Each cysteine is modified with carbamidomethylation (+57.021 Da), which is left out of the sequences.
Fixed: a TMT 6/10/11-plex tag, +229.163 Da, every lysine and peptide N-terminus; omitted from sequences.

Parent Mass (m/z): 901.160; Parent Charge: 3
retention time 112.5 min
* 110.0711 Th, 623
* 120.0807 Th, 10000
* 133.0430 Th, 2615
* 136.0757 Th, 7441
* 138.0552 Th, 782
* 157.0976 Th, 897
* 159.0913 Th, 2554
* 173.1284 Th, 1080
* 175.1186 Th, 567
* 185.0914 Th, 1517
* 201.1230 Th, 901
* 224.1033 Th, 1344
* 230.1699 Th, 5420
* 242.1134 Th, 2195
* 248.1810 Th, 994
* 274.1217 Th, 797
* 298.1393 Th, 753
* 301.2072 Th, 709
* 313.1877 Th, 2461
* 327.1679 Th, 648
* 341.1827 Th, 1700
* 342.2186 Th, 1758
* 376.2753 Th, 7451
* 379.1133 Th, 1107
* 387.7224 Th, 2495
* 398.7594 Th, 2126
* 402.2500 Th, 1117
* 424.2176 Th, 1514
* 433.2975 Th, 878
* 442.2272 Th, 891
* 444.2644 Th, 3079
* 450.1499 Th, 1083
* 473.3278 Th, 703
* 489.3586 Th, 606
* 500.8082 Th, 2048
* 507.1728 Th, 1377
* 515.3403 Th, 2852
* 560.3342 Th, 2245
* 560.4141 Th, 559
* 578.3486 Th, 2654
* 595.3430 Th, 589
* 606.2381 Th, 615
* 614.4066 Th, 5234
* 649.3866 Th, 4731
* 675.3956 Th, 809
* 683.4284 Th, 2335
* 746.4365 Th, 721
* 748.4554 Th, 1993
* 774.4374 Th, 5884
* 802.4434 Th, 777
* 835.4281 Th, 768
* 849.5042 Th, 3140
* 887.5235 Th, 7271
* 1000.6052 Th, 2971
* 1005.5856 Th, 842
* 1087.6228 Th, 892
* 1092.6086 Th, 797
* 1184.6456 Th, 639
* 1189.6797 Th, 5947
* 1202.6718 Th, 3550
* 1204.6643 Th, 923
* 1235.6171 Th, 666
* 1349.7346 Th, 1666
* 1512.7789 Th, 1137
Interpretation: ATLVCLISDFYPSGVTVAW(+15.99)K, 0.90
Molecular formula: C120[13C]8H199N25[15N]2O34S | Bonds covered: 16 of 19 | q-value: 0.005 | Measured neutral mass: 2700.458 Da
Ion assignments:
imm(F)	120.0807
imm(C(cam))	133.0430
imm(Y)	136.0757
int. GV	157.0976
imm(W)	159.0913
int. IS-CO	173.1284
int. PS	185.0914
int. IS	201.1230
int. PSG-H2O	224.1033
intact tag	230.1699
int. PSG	242.1134
int. CL	274.1217
b1	301.2072
int. PSGV	341.1827
y1	376.2753
b2	402.2500
int. PSGVT	442.2272
b3	515.3403
y2	578.3486
y9(2+)	595.3430
b4	614.4066
y3	649.3866
y4	748.4554
b5	774.4374
y5	849.5042
b6	887.5235
b7	1000.6052
y7	1005.5856
b9-H2O	1184.6456
y9	1189.6797
b9	1202.6718
b10	1349.7346
b11	1512.7789

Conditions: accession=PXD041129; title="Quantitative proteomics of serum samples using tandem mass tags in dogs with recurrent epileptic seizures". Sample species: Canis lupus. Experimental condition: material: serum. The protease here was trypsin. The measurements were made on Q Exactive.